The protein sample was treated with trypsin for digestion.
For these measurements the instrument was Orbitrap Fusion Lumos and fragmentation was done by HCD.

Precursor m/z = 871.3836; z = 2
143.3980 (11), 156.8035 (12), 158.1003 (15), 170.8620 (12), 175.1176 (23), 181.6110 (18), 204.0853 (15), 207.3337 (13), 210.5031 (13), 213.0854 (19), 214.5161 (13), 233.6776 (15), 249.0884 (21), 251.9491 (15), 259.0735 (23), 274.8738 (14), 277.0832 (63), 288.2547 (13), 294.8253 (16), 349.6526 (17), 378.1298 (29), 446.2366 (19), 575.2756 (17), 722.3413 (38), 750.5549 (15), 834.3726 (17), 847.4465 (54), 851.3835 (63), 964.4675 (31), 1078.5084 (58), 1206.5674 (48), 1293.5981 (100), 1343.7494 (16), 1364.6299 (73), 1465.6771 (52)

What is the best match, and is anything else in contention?
* M(+15.99)ETASQNLEFEEAAR | 99%

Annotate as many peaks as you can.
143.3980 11 unassigned
156.8035 12 unassigned
158.1003 15 unassigned
170.8620 12 unassigned
175.1176 23 y1
181.6110 18 unassigned
204.0853 15 unassigned
207.3337 13 unassigned
210.5031 13 unassigned
213.0854 19 b2-CH4SO
214.5161 13 unassigned
233.6776 15 unassigned
249.0884 21 a2
251.9491 15 unassigned
259.0735 23 b2-H2O
274.8738 14 unassigned
277.0832 63 b2
288.2547 13 unassigned
294.8253 16 unassigned
349.6526 17 unassigned
378.1298 29 b3
446.2366 19 y4
575.2756 17 y5
722.3413 38 y6
750.5549 15 unassigned
834.3726 17 unassigned
847.4465 54 unassigned
851.3835 63 y7
964.4675 31 y8
1078.5084 58 y9
1206.5674 48 y10
1293.5981 100 y11
1343.7494 16 unassigned
1364.6299 73 y12
1465.6771 52 y13